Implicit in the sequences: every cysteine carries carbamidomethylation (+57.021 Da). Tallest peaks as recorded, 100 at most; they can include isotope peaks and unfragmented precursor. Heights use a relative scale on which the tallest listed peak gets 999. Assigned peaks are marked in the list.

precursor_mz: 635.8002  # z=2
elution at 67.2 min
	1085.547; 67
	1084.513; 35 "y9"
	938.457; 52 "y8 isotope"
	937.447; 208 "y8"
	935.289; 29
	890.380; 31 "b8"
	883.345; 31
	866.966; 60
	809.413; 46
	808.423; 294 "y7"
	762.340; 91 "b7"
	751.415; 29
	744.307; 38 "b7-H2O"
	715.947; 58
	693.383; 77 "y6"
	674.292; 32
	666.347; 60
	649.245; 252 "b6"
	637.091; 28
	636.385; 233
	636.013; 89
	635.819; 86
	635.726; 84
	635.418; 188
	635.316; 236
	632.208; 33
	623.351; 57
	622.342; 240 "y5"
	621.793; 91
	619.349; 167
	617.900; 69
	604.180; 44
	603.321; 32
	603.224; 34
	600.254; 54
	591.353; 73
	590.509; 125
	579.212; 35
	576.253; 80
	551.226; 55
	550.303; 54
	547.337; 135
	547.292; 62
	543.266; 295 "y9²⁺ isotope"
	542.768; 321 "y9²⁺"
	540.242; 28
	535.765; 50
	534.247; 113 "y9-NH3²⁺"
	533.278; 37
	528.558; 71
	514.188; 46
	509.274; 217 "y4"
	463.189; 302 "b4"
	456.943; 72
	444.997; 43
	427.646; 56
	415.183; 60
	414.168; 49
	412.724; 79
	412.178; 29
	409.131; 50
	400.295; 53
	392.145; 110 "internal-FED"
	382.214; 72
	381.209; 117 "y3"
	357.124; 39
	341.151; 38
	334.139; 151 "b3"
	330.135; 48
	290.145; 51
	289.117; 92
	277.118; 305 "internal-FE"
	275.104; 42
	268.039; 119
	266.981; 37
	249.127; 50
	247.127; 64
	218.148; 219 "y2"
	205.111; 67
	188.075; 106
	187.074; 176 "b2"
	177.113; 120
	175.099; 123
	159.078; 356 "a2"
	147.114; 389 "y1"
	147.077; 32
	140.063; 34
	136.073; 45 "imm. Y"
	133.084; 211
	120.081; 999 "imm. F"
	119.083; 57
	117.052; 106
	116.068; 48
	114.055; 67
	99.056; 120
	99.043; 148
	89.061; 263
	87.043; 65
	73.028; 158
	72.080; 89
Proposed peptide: DAFEDALQYAK (confidence 99%)
Mods: none
Formula: C57H83N13O20
Calculated monoisotopic mass: 1269.5877 Da
Error: -1.5 ppm
Intensity explained: 49%
Bonds covered: 9 of 10
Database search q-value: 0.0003
Organism: Haloferax mediterranei
Residues whose order the peaks leave open: D1-A2

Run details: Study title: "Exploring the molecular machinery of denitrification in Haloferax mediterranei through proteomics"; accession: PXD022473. Species: Haloferax mediterranei ATCC 33500. Experimental condition: strain: R-4 (ATCC 33500); material: membrane fraction (detergent micelles); genotype: wild type; treatment: anaerobic with 50 mM nitrate (denitrifying); time: 6 days anaerobic incubation; medium: 20% salt water with 0.5% yeast extract; extract: Triton X-100 solubilised membrane proteins; method: reversed-phase peptide LC, positive ESI QTOF, Auto MS/MS. Peptides were produced with trypsin as the protease. Note that fragmentation was by CID.